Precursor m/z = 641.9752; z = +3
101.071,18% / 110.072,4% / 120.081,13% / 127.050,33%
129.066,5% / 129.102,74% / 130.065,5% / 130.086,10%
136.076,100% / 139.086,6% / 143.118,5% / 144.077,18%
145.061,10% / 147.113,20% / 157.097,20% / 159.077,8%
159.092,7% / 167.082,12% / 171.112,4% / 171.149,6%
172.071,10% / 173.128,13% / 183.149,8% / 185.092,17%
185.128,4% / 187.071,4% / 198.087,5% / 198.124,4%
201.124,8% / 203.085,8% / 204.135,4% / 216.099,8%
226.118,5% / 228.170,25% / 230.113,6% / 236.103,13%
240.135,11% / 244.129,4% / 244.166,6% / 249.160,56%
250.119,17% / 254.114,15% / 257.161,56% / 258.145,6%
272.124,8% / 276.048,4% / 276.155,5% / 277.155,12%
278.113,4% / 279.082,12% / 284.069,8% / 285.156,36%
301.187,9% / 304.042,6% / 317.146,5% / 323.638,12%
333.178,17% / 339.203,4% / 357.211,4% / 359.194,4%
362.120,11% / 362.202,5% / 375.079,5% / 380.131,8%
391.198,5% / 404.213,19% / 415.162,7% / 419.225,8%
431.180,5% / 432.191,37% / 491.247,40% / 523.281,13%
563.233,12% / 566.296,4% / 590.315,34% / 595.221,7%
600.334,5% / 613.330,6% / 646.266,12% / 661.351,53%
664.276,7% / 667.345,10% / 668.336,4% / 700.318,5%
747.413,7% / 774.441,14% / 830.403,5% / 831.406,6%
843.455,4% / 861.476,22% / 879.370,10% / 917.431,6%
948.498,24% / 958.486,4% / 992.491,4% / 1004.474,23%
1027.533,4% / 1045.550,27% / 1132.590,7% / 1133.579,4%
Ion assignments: y1 147.113, y2 276.155, y3 333.178, y4 404.213, y5 491.247, y6 590.315, y7 661.351, y8 774.441, y9 861.476, y10 948.498, y11 1045.550, y11 2+ 523.281, y12 1132.590, b1 172.071, b2 285.156, b3 432.191, b4 563.233, b5 664.276, b7 879.370, y1-H2O 129.102, y1-NH3 130.086, y2-H2O 258.145, y9-H2O 843.455, y11-H2O 1027.533, b3-NH3 415.162, b5-H2O 646.266, a1 144.077, a2 257.161, internal-SAG-H2O 198.087, internal-SAG 216.099, internal-SPS-H2O 254.114, internal-SPS 272.124, internal-TQS 317.146, internal-SSLA 359.194, internal-M[Oxidation]MT-H2O 362.120, internal-M[Oxidation]MT 380.131, immonium Q 101.071
ID: [Carbamidomethyl]-NIM[Oxidation]MTQSPSSLAVSAGEK
Confidence: 90%
Modified residues: carbamidomethylation on the N-terminus and oxidation on M3
Theoretical neutral mass: 1922.9078 Da
Intensity explained: 51%
Order not fixed by the main ion series: none

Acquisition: The proteins were cleaved with trypsin. The fragmentation method was HCD, and the measurements were made on Q Exactive HF.